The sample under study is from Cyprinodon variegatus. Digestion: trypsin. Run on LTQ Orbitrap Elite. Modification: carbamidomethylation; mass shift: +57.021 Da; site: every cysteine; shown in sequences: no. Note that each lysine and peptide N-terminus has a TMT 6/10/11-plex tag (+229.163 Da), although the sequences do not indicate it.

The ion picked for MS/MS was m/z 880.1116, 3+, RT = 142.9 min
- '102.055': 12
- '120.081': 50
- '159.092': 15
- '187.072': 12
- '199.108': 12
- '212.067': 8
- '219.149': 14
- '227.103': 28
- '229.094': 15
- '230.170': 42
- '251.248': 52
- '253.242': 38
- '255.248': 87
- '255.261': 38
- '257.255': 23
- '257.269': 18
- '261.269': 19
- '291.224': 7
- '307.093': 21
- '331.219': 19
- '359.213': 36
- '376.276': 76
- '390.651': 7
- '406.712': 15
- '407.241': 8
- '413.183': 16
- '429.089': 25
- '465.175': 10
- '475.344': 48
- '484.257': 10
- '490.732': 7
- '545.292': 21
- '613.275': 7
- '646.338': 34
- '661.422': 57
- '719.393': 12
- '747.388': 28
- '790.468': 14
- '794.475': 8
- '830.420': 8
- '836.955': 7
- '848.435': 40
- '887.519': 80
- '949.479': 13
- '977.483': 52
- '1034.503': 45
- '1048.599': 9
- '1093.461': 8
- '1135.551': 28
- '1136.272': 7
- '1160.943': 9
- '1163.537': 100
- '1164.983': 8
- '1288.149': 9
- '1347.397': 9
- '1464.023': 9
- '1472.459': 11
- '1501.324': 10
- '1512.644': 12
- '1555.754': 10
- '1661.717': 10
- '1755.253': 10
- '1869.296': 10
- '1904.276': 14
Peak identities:
| m/z | ion |
|---|---|
| 102.055 | E immonium |
| 120.081 | F immonium |
| 159.092 | W immonium |
| 187.072 | int EG |
| 199.108 | int PE-CO |
| 227.103 | int PE |
| 229.094 | int NN |
| 230.170 | whole tag |
| 331.219 | y3++ |
| 359.213 | b1 |
| 376.276 | y1 |
| 413.183 | int PEW |
| 475.344 | y2 |
| 545.292 | b2 |
| 646.338 | b3 |
| 661.422 | y3 |
| 719.393 | a4 |
| 747.388 | b4 |
| 790.468 | y4 |
| 830.420 | b5-H2O |
| 848.435 | b5 |
| 887.519 | y5 |
| 949.479 | a6 |
| 977.483 | b6 |
| 1034.503 | b7 |
| 1135.551 | a8 |
| 1163.537 | b8 |
Rank 1: EWTTTEGEFVNNNPEWVK
Assignment confidence: 99%
Modifications: only the fixed ones
Calculated mass: 2637.3117 Da
Backbone bonds with an ion: 13 of 17
Order not fixed by the main ion series: F9-N13